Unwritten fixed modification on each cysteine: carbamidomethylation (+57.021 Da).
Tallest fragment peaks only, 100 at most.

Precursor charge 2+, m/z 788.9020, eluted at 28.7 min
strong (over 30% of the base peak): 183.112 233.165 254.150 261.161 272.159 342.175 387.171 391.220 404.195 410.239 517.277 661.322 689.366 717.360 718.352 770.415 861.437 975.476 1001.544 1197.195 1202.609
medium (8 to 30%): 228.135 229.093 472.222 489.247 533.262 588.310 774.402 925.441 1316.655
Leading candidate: FLNNINSLQEQEK - very strong
Modified residues: none
Elemental formula: C68H109N19O24
Calculated monoisotopic mass: 1575.7893 Da
Explained intensity: 39%
Neutral mass: 1575.789 Da
Order not shown by the fragments: F1-L2, E10-K13
Annotation:
m/z 233.165: a2
m/z 261.161: b2
m/z 472.222: b4-NH3
m/z 489.247: b4
m/z 533.262: y4
m/z 661.322: y5
m/z 774.402: y6
m/z 861.437: y7
m/z 975.476: y8
m/z 1202.609: y10
m/z 1316.655: y11

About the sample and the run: Sample details: organism: Plasmodium falciparum. The protein sample was treated with trypsin for digestion. The fragments were produced by HCD.